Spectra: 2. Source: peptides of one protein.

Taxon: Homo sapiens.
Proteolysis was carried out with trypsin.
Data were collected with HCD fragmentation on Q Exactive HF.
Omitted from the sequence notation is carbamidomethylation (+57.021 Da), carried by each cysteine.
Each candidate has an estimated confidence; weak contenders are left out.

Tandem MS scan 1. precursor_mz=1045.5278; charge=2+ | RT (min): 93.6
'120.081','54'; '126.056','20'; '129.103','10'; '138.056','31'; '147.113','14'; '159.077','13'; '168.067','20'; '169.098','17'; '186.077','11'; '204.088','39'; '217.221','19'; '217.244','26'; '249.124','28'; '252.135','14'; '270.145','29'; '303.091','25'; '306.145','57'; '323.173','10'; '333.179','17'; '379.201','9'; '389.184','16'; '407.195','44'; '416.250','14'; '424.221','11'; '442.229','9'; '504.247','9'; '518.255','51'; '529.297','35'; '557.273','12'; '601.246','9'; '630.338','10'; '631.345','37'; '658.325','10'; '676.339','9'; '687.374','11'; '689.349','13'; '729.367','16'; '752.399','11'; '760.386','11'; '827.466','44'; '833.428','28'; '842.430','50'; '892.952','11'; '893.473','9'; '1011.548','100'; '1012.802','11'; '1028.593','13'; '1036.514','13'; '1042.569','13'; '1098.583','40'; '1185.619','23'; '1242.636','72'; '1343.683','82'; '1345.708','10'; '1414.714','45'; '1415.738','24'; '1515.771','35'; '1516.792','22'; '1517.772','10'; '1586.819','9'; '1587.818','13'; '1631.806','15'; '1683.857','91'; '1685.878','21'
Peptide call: SAFTPATATGSSPSPVLGQGEK
Match confidence: 0.99
Alternative assignments: none in contention
Fragment matches:
* 120.08 = imm F
* 129.10 = y1-H2O
* 147.11 = y1
* 159.08 = b2
* 169.10 = PA internal
* 249.12 = FT internal
* 252.14 = TPA-H2O internal
* 270.15 = TPA internal
* 306.15 = b3
* 333.18 = y3
* 379.20 = a4
* 389.18 = b4-H2O
* 407.20 = b4
* 442.23 = PATAT internal
* 504.25 = b5
* 518.26 = y5
* 557.27 = b6-H2O
* 631.35 = y6
* 658.33 = b7-H2O
* 676.34 = b7
* 729.37 = b8-H2O
* 827.47 = y8
* 833.43 = y18-H2O^2+
* 842.43 = y18^2+
* 892.95 = y19^2+
* 1011.55 = y10
* 1036.51 = parent-H2O^2+
* 1098.58 = y11
* 1185.62 = y12
* 1242.64 = y13
* 1343.68 = y14
* 1414.71 = y15
* 1515.77 = y16
* 1586.82 = y17
* 1587.82 = y17 13C
* 1683.86 = y18

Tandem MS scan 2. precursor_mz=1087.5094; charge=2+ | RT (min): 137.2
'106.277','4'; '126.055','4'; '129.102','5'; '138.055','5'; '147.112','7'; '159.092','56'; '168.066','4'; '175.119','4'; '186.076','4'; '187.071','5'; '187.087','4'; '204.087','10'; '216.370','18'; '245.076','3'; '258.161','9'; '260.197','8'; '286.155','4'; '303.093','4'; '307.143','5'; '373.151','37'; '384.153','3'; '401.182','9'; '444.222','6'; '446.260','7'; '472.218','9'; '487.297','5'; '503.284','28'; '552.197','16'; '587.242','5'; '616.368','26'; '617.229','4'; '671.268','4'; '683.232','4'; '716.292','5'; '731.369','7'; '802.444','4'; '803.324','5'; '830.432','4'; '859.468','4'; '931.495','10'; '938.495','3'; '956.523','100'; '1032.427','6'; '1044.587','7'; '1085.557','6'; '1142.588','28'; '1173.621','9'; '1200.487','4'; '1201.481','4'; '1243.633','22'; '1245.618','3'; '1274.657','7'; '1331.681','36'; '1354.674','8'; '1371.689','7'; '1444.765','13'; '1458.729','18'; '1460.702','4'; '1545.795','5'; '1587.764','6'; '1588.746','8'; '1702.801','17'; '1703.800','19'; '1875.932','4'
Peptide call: GEWVDESQTGEPGWLGGELK
Match confidence: 0.99
Alternative assignments: none in contention
Fragment matches:
* 129.10 = y1-H2O
* 147.11 = y1
* 159.09 = imm W
* 187.07 = b2
* 245.08 = DE internal
* 258.16 = WV-CO internal
* 260.20 = y2
* 286.16 = WV internal
* 373.15 = b3
* 401.18 = WVD internal
* 444.22 = a4
* 446.26 = y4
* 472.22 = b4
* 503.28 = y5
* 587.24 = b5
* 616.37 = y6
* 716.29 = b6
* 802.44 = y7
* 803.32 = b7
* 859.47 = y8
* 956.52 = y9
* 1032.43 = b9
* 1085.56 = y10
* 1142.59 = y11
* 1200.49 = b11-H2O
* 1201.48 = b11-NH3
* 1243.63 = y12
* 1354.67 = y13-NH3
* 1371.69 = y13
* 1458.73 = y14
* 1587.76 = y15
* 1702.80 = y16
* 1703.80 = y16 13C

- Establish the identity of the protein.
  Intersectin-1 (ITSN1, Q15811).